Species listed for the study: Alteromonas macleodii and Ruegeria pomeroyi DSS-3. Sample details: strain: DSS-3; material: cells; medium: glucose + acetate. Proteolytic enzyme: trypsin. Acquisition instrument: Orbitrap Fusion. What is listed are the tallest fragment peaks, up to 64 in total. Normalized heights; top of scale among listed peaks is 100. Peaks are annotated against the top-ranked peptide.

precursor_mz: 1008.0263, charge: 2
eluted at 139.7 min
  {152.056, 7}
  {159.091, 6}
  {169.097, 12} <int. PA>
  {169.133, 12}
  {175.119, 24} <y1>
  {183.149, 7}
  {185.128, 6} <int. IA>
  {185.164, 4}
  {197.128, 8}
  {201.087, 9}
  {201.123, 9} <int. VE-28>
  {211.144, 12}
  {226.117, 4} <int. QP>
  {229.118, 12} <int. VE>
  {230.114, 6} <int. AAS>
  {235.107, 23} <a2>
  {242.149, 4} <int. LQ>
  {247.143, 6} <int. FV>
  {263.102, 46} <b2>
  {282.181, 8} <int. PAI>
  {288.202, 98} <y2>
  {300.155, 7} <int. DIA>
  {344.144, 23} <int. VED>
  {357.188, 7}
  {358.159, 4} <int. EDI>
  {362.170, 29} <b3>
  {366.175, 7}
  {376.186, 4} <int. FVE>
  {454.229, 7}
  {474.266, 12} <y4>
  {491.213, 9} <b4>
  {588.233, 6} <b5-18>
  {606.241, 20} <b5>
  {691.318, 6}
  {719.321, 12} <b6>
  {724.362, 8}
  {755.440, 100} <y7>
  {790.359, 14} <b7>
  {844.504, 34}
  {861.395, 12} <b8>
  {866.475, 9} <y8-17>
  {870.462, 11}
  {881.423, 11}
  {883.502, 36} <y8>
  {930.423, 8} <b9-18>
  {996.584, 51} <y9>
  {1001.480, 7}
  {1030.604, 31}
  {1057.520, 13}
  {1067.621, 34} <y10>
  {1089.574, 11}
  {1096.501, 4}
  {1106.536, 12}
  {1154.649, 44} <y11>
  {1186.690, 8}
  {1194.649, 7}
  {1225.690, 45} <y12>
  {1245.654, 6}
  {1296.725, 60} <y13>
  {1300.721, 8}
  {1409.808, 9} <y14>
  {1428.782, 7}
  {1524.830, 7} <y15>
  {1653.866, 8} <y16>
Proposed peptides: {"DFVEDIAASALQPAIADLR": "confident, 99%"}
Chemical formula: C89H143N23O30
Error: +0.5 ppm
Explained intensity: 76%
Source protein: OsmC-like family protein (SPO2301, Q5LR31)
Protein positions: 170-188
Species: Ruegeria pomeroyi
Neutral mass: 2014.038 Da
Residues the ladder does not order: D1-F2, P13-I15, A16-D17
Looks chimeric with: AAMEIHLDPGALAEATGANGVSVPALVAAFR, 3+, precursor 1007.19. Ions: 844.504 y8, 881.423 b8, 1030.604 y10, 1186.690 y12